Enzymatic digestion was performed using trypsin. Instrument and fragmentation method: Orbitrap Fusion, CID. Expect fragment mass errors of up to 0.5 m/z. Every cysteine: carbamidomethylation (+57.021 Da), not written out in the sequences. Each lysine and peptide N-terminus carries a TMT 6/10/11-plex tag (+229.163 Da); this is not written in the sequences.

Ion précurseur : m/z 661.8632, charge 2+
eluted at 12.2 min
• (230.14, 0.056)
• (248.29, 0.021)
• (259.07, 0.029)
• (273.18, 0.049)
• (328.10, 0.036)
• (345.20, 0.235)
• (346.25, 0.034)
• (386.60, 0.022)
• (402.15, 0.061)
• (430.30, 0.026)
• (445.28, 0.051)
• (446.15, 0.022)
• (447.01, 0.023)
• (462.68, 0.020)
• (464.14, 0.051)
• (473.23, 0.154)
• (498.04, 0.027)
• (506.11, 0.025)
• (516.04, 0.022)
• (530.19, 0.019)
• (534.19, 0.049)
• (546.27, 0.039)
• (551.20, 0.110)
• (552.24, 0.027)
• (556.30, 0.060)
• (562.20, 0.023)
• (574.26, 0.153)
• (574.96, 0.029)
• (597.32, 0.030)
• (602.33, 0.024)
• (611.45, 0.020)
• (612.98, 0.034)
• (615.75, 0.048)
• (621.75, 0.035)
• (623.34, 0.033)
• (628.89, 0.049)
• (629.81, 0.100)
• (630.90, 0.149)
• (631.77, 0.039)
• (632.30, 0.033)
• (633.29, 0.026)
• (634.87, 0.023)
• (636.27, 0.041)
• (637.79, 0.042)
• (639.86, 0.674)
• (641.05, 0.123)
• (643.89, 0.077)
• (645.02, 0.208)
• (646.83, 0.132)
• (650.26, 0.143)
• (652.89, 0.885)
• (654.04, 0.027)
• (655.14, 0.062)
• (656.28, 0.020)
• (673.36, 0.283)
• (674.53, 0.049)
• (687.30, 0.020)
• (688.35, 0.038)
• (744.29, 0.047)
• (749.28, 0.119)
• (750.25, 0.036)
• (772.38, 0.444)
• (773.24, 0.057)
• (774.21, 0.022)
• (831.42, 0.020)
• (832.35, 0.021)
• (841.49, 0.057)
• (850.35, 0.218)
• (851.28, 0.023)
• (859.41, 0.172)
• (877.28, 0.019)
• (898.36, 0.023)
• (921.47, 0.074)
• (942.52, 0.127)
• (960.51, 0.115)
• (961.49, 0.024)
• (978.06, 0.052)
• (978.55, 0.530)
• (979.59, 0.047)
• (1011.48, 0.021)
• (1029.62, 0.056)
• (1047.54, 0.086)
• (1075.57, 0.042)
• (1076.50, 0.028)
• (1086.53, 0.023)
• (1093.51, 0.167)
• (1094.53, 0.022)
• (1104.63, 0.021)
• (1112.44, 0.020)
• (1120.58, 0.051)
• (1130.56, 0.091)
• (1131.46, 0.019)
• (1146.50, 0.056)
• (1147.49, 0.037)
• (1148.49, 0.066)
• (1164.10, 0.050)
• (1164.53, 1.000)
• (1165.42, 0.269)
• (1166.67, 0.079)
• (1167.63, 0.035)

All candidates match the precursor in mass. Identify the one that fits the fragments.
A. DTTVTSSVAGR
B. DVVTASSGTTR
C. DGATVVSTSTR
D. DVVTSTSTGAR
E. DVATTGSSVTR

Answer: C
For the b and y ions, the match counts are 8 for A, 5 for B, 17 for C, 5 for D and 6 for E.

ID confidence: firm, 99%
Peaks accounted for: 259.07 y2-NH3, 345.20 b1, 402.15 b2, 445.28 a3, 464.14 y4, 473.23 b3, 534.19 y5-NH3, 546.27 a4, 551.20 y5, 552.24 y5 isotope, 556.30 b4-H2O, 574.26 b4, 632.30 y6-H2O, 650.26 y6, 652.89 precursor-H2O^2+, 673.36 b5, 674.53 b5 isotope, 749.28 y7, 750.25 y7 isotope, 772.38 b6, 773.24 b6 isotope, 841.49 b7-H2O, 850.35 y8, 851.28 y8 isotope, 859.41 b7, 921.47 y9, 942.52 b8-H2O, 960.51 b8, 978.55 y10, 979.59 y10 isotope, 1047.54 b9, 1120.58 a10, 1130.56 b10-H2O, 1131.46 b10-H2O isotope, 1148.49 b10